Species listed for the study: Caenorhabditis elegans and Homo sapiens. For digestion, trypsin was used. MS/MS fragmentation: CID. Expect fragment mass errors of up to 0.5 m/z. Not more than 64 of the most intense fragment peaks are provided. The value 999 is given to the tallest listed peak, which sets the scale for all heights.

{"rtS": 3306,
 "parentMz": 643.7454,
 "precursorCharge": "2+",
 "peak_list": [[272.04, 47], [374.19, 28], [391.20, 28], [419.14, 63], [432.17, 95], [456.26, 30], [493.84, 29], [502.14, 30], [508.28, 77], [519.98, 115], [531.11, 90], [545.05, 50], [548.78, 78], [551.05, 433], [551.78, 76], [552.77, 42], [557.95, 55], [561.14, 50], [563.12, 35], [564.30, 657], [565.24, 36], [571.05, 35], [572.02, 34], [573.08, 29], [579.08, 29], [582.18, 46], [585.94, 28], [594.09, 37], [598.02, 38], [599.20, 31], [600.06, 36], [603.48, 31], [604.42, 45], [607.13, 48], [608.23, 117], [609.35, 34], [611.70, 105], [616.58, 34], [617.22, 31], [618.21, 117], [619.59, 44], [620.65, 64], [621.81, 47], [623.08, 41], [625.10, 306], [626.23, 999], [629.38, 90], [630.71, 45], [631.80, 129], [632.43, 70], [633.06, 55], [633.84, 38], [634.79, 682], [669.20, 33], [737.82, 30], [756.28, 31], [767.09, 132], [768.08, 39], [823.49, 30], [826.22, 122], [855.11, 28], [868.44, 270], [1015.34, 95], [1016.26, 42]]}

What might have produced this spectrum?
1. GDVFTC(mmts)SVM(ox)HE - very high

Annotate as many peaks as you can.
272.04 b3
391.20 a4
419.14 b4
432.17 y3
502.14 b5-H2O
519.98 b5
531.11 y4
618.21 y5
634.79 precursor-H2O(2+)
669.20 b6
756.28 b7
767.09 y6
768.08 y6+i
868.44 y7
1015.34 y8
1016.26 y8+i